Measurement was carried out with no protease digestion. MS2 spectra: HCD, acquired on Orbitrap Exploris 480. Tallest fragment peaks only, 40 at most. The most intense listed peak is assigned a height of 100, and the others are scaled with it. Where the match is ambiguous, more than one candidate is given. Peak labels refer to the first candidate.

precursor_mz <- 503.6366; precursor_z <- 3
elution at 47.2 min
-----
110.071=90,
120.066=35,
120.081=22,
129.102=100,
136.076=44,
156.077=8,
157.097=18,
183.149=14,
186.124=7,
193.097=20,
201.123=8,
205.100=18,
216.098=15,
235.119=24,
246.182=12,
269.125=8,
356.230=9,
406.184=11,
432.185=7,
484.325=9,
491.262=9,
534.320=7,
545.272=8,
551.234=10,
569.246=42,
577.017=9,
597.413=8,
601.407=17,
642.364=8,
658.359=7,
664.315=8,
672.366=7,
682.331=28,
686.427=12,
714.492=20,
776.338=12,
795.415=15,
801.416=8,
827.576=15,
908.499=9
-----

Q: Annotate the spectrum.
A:
y2 +KV	246.182
y5 +KQV	601.407
y6 +I	714.492
y7 +I	827.576
y12++	686.427
b2 +HP	235.119
b4 +GN	406.184
b5 +Y	569.246
b6 +L	682.331
b7 +I	795.415
b8 +I	908.499
b5-H2O	551.234
b6-H2O	664.315
int PGN	269.125
int KQV	356.230
int PGNY	432.185
int KQVK	484.325
int PGNYL	545.272
int PGNYLI	658.359
H immonium	110.071
Y immonium	136.076

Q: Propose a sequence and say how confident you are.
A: HPGNYLIIKQVKV (99%)

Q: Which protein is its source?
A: E3 ubiquitin-protein ligase RNF135 (RNF135, Q8IUD6, Homo sapiens), residues 420 to 432.

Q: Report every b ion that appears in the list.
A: b2, b4, b5, b6, b7 and b8.